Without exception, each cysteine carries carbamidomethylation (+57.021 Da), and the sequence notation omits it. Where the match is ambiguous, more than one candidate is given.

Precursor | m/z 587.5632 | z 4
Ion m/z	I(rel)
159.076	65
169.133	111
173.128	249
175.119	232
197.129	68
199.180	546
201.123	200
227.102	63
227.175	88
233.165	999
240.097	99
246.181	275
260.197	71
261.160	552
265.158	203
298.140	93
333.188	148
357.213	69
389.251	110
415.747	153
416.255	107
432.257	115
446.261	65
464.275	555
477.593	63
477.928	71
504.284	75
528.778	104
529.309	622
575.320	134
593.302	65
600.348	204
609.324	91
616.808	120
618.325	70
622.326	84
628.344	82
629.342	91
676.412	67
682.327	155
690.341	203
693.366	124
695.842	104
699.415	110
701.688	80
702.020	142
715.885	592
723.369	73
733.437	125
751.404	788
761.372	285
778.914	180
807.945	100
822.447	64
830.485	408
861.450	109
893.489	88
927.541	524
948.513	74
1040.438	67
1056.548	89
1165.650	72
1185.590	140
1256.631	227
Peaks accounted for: 175.119 [y1 +R], 676.412 [y5], 733.437 [y6 +G], 830.485 [y7 +P], 415.747 [y7(2+)], 927.541 [y8 +P], 464.275 [y8(2+)], 1165.650 [y10 +TH], 715.885 [y12(2+) +HQ], 477.593 [y12(3+)], 227.175 [b2 +LI], 199.180 [a2], 477.928 [y12(3+)+i]
Possible identities: {"LIQQDTAFHQTHPPGFLIQR": 0.99}
Calculated monoisotopic mass: 2346.2233 Da; Precursor error: +0.2 ppm; Bonds covered: 8 of 19; Protein: Efflux ABC transporter, transmembrane ATP-binding protein (SPO3030, Q5LP22); Residues: 146-165; Taxon: Ruegeria pomeroyi; Observed mass: 2346.224 Da
Apparently also in the isolation window: GTPLLCHKDAPEAMMVAPVTGR, 4+, precursor 588.55. Ions: 159.076 [b2], 333.188 [y3], 432.257 [y4], 529.309 [y5], 600.348 [y6], 699.415 [y7]

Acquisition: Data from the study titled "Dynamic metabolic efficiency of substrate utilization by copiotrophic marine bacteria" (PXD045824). The study covers Alteromonas macleodii and Ruegeria pomeroyi DSS-3. Conditions of this sample: strain: DSS-3; material: cells; medium: glucose + acetate. Proteins were subjected to digestion with trypsin. MS/MS acquired on Orbitrap Fusion.